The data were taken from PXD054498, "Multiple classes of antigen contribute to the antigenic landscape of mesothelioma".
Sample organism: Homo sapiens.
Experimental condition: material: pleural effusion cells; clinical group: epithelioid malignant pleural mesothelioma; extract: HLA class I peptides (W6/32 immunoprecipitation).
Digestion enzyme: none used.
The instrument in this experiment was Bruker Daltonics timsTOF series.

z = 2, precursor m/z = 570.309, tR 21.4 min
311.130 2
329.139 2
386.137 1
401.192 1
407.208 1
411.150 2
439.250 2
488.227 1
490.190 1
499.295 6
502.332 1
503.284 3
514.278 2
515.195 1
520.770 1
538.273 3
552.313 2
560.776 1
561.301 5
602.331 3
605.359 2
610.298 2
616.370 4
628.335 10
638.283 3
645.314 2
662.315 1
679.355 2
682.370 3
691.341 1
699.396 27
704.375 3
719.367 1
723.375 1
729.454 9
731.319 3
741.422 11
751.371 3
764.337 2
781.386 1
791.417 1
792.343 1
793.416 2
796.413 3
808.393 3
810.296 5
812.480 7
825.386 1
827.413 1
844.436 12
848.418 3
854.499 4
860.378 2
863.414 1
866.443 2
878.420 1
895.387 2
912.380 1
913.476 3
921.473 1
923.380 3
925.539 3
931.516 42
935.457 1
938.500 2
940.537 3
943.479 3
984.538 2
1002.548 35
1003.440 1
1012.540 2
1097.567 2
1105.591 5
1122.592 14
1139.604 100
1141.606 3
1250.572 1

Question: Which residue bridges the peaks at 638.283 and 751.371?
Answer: The residue matching the gap of 113.088 is leucine or isoleucine (L/I), residue mass 113.084.

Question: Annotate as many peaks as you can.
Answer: b6-NH3(2+) at 311.13, b4 at 411.15, y4 at 502.33, p-H2O(2+) at 561.30, y5 at 616.37, b6 at 638.28, a7 at 723.38, y6 at 729.45, b7 at 751.37, y8 at 931.52, y9-H2O at 984.54, y9 at 1002.55, p at 1139.60

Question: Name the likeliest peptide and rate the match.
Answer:
#1 HASDLNLLTR, probability 99%

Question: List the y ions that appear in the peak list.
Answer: y4, y5, y6, y8 and y9.

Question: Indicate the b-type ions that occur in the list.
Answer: b4, b6 and b7.

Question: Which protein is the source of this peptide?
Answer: Death-associated protein kinase 1 (DAPK1, P53355), residues 1301 to 1310.